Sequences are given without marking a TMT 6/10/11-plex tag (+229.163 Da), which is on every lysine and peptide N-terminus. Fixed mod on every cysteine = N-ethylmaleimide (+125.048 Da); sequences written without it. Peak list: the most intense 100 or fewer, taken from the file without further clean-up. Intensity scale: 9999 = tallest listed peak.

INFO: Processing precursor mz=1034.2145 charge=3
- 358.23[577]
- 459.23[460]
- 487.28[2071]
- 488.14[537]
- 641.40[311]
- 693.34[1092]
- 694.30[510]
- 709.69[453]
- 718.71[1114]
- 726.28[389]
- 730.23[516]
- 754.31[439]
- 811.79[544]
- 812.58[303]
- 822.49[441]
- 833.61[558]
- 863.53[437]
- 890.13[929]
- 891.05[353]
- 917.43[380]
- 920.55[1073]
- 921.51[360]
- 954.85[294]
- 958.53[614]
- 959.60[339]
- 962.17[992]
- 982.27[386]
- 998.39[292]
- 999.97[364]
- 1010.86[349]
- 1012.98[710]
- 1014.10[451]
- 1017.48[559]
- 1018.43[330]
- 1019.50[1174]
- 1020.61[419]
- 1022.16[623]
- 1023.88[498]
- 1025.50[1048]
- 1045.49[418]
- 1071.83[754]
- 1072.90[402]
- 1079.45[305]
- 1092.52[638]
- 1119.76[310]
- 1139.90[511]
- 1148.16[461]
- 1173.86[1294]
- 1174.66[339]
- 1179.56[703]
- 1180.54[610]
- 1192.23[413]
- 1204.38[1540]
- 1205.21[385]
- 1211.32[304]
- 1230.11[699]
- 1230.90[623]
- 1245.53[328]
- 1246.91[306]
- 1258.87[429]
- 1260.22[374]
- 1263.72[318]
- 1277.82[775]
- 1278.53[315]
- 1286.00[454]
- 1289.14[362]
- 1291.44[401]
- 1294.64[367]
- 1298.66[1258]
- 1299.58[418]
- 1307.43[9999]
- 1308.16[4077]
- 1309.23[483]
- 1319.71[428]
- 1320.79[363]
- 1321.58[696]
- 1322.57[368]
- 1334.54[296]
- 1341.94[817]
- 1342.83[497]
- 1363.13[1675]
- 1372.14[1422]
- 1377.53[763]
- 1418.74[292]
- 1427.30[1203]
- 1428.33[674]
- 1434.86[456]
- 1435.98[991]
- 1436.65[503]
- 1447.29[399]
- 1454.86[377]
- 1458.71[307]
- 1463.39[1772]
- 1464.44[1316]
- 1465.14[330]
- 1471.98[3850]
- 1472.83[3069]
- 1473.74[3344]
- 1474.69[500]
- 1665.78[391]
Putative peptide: QEPGLGFSFELTEQQKEFQATAR via the M+1 peak - very likely, 90%
Mods: only the fixed ones
Formula: C133[13C]8H217N33[15N]2O43
Cleavages seen: 17 of 22
Protein match: Medium-chain specific acyl-CoA dehydrogenase, mitochondrial (Acadm, P45952)
Location: 31-53
Protein's organism: Mus musculus
Precursor neutral mass: 3099.622 Da (M+1 peak)
Annotated peaks: 1307.43 = y21^2+, 1308.16 = y9, 487.28 = b2, 1463.39 = b22^2+, 1363.13 = y22-18^2+ or y22-17^2+, 1204.38 = b17^2+, 1372.14 = y22^2+, 1173.86 = y18^2+, 1298.66 = y21-17^2+ or y21-18^2+, 1019.50 = y15-17^2+ or y15-18^2+, 718.71 = y10^2+, 693.34 = y6, 1435.98 = y10, 890.13 = y13^2+, 1341.94 = b19^2+, 1277.82 = b18^2+, 1179.56 = y8, 1230.11 = y19^2+, 1321.58 = b10, 958.53 = b7, 1180.54 = y8 isotope, 358.23 = b1, 488.14 = b2 isotope, 694.30 = y6 isotope, 1309.23 = y9 isotope, 459.23 = a2, 1434.86 = b11, 822.49 = y7, 754.31 = b5, 1258.87 = y20^2+, 1045.49 = b8, 1665.78 = y12, 1322.57 = b10 isotope, 959.60 = b7 isotope, 641.40 = b4

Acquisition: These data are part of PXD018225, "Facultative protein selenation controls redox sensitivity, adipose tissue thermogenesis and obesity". The sample derives from Mus musculus. Protein digestion was performed with trypsin. These are CID spectra acquired on LTQ Orbitrap Velos. Low-resolution MS/MS; allow 0.5 m/z on fragment masses.